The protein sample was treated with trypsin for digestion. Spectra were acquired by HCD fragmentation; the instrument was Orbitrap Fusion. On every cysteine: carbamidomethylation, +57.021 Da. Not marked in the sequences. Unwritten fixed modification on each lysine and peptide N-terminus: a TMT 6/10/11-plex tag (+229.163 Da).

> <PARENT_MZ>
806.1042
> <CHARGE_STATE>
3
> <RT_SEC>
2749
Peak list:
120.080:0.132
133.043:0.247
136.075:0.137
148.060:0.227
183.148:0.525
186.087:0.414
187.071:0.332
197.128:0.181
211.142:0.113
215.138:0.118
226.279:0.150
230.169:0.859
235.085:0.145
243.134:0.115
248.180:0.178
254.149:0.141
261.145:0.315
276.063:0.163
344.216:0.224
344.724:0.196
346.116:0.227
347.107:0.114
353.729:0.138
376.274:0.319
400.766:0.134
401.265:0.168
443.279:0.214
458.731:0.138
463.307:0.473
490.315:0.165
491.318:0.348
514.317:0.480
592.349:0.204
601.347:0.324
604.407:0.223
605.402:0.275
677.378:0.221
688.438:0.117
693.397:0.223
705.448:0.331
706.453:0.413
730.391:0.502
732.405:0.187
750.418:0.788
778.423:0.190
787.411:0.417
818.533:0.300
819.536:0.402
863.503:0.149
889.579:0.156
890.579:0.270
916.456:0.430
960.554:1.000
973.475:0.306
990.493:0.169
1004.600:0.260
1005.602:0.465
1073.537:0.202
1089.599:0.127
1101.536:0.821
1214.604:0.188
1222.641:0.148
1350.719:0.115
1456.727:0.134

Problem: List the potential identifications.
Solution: NVASEGEGQILEPIGTESK
Posterior probability: 99%

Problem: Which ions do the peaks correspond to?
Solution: 960.554 (y7); 230.169 (whole tag); 1101.536 (b9); 750.418 (y5); 183.148 (PI-CO internal); 730.391 (b5); 514.317 (b3); 463.307 (y2); 916.456 (b7); 787.411 (b6); 186.087 (GQ internal); 187.071 (EG internal); 601.347 (b4); 376.274 (y1); 973.475 (b8); 344.216 (b1); 693.397 (y4); 443.279 (b2); 592.349 (y3); 1073.537 (a9); 732.405 (y5-H2O); 863.503 (y6); 1089.599 (y8); 215.138 (LE-CO internal); 243.134 (LE internal); 211.142 (PI internal)

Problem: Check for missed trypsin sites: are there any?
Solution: Zero.

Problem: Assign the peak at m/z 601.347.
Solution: m/z 601.347 is identified as b4, representing the first 4 residues (NVAS), charge 1+.